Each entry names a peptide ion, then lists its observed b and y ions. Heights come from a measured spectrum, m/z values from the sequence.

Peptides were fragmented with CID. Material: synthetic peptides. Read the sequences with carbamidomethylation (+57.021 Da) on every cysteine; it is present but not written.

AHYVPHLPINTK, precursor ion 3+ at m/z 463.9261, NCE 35
147.113 4 y1
209.103 29 b2
236.121 1 b4++
238.147 1 y4++
248.160 3 y2
284.648 1 b5++
286.674 6 y5++
343.216 6 y6++
353.177 98 b6++
362.203 3 y3
372.167 8 b3
409.719 52 b7++
411.745 9 y7++
458.245 19 b8++
460.272 1 y8++
471.235 4 b4
475.287 2 y4
509.806 6 y9++
514.787 3 b9++
568.288 8 b5
571.809 4 b10++
572.340 100 y5
591.338 50 y10++
622.333 8 b11++
659.867 3 y11++
685.424 27 y6
705.347 17 b6
818.431 3 b7
822.483 2 y7
919.536 6 y8
1018.604 1 y9
1028.568 1 b9

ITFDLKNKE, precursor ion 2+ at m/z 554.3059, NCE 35
215.139 27 b2
276.155 6 y2
316.192 6 y5++
362.207 1 b3
373.706 7 y6++
390.198 12 y3
416.732 2 b7++
447.240 100 y7++
477.234 20 b4
480.779 40 b8++
497.764 87 y8++
518.293 21 y4
590.318 7 b5
631.377 35 y5
718.413 4 b6
746.404 55 y6
832.456 11 b7
893.473 64 y7
960.551 14 b8
994.520 10 y8

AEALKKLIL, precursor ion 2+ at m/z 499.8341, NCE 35
201.087 33 b2
245.186 8 y2
257.155 1 b5++
272.124 24 b3
307.734 1 y5++
321.203 1 b6++
358.270 1 y3
364.276 3 y6++
377.745 4 b7++
385.208 7 b4
399.794 100 y7++
434.287 51 b8++
464.315 9 y8++
486.365 11 y4
513.303 2 b5
614.460 21 y5
641.398 6 b6
727.544 13 y6
754.482 18 b7
798.581 22 y7
867.566 9 b8
927.624 1 y8

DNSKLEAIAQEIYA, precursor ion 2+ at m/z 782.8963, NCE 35
230.077 1 b2
253.118 10 y2
317.109 1 b3
366.202 2 y3
379.688 1 b7++
436.230 1 b8++
445.204 2 b4
471.748 1 b9++
495.245 5 y4
535.777 2 b10++
558.288 3 b5
600.299 26 b11++
623.304 11 y5
656.841 28 b12++
668.361 2 y12++
687.331 15 b6
694.341 57 y6
725.383 1 y13++
738.372 43 b13++
758.368 16 b7
807.425 7 y7
871.452 100 b8
878.462 9 y8
942.489 21 b9
1007.504 3 y9
1070.548 13 b10
1120.589 2 y10
1199.590 14 b11
1248.683 1 y11
1312.674 36 b12
1335.715 1 y12

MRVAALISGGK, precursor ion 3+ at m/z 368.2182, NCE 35
131.081 1 y3++
147.113 6 y1
174.598 4 y4++
194.112 1 b3++
204.134 1 y2
229.631 3 b4++
231.140 35 y5++
261.156 27 y3
265.149 8 b5++
287.682 22 y6++
288.149 22 b2
321.691 64 b6++
323.200 7 y7++
348.188 100 y4
358.719 4 y8++
378.233 45 b7++
387.217 1 b3
408.253 4 y9++
450.260 3 b9++
458.254 6 b4
461.272 59 y5
478.771 10 b10++
486.303 3 y10++
529.292 24 b5
574.356 6 y6
642.376 51 b6
645.393 2 y7
716.430 1 y8
755.460 3 b7
815.499 1 y9

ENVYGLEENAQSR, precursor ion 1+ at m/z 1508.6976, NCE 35
461.247 6 y4
506.225 1 b4
563.246 1 b5
575.290 35 y5
676.330 2 b6
704.332 39 y6
805.373 2 b7
833.375 2 y7
934.415 3 b8
946.459 7 y8
1003.480 15 y9
1048.458 2 b9
1119.495 7 b10
1166.544 10 y10
1247.554 2 b11
1265.612 21 y11
1334.586 2 b12
1379.655 100 y12